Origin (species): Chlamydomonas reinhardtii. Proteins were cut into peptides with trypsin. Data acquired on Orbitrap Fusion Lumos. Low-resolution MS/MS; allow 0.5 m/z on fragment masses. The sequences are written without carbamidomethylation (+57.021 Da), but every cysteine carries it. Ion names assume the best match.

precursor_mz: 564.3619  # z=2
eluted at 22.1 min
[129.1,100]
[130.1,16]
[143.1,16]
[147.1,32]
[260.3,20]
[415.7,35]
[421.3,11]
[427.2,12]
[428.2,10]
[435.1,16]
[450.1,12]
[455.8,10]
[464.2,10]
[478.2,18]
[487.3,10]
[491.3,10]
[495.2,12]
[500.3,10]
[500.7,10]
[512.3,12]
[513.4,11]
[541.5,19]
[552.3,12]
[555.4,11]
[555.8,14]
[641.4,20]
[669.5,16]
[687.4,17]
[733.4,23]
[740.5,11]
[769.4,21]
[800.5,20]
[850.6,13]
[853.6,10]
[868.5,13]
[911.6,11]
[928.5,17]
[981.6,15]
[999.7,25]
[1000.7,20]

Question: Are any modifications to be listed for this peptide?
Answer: No, there is none to report.

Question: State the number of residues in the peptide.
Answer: Number of residues: 10.

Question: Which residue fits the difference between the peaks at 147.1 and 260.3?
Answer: The gap amounts to 113.2; the matching residue is leucine or isoleucine (L/I) at residue mass 113.1.

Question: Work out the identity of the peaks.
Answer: 147.1 (y1 +K); 260.3 (y2 +I); 487.3 (y4 +KV); 687.4 (y6 +AE); 800.5 (y7 +L); 928.5 (y8 +Q); 999.7 (y9 +A); 500.3 (y9++); 512.3 (b5); 641.4 (b6 +E); 769.4 (b7 +K); 868.5 (b8 +V); 981.6 (b9 +I); 129.1 (y1-H2O); 669.5 (y6-H2O); 911.6 (y8-NH3); 495.2 (b5-NH3); 850.6 (b8-H2O); 491.3 (b9++ or y9-H2O++); 555.4 (precursor-H2O++); 1000.7 (y9 isotope)

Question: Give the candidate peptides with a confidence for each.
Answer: KAQLAEKVIK, high

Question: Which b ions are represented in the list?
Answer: b5, b6, b7, b8 and b9.

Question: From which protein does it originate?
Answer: Uncharacterized protein (CHLRE_16g659950v5, A8J8M5), residues 461 to 470; it is shared, with other genes numbering 1.

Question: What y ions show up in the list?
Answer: y1, y2, y4, y6, y7, y8 and y9.